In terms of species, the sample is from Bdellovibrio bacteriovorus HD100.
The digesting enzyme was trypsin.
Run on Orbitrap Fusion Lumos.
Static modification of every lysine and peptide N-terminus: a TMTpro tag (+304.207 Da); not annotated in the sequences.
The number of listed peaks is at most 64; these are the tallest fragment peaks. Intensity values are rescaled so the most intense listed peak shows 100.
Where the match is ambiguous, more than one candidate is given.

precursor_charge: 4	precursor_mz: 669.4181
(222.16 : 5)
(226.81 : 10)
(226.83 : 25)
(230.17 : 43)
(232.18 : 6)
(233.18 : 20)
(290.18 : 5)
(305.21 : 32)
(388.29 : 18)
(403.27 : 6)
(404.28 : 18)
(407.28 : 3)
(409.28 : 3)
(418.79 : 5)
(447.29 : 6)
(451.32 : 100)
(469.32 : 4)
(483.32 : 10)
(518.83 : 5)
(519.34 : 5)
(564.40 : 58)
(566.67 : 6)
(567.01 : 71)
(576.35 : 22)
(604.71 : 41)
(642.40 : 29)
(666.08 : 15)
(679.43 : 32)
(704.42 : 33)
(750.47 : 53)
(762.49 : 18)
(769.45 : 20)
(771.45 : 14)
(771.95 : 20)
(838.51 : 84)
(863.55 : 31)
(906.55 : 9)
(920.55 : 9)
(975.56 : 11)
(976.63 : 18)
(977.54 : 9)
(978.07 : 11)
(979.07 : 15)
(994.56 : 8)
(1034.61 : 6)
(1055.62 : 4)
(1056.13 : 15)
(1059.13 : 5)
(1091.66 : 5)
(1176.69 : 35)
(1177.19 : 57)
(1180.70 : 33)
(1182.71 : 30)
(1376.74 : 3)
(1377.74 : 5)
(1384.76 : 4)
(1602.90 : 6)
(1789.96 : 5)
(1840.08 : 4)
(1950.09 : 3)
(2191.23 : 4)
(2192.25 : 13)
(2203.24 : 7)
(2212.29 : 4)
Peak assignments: 451.32 y(1) +K, 564.40 y(2) +L, 679.43 y(3) +D, 750.47 y(4) +A, 863.55 y(5) +I, 976.63 y(6) +I, 1091.66 y(7) +D, 762.49 y(8)(2+) +K, 404.28 b(1) +V, 418.79 b(2)(2+) +K, 483.32 b(3)(2+) +E, 518.83 b(4)(2+) +A, 576.35 b(5)(2+) +D, 567.01 b(7)(3+) +KD, 906.55 b(8)(2+) +I, 604.71 b(8)(3+), 642.40 b(9)(3+) +I, 666.08 b(10)(3+) +A, 1056.13 b(11)(2+) +D, 704.42 b(11)(3+), 305.21 cleaved tag, 519.34 b(4)(2+)+i
Putative IDs:
  VKEADKDIIADLK, 99%
Modified residues: only the fixed ones | Formula: C96[13C]28H212N20[15N]8O34 | Calculated mass: 2673.6423 Da | Backbone bonds with an ion: 12 of 12 | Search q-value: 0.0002 | Protein's organism: Bdellovibrio bacteriovorus | Precursor neutral mass: 2673.643 Da | Order not fixed by the main ion series: none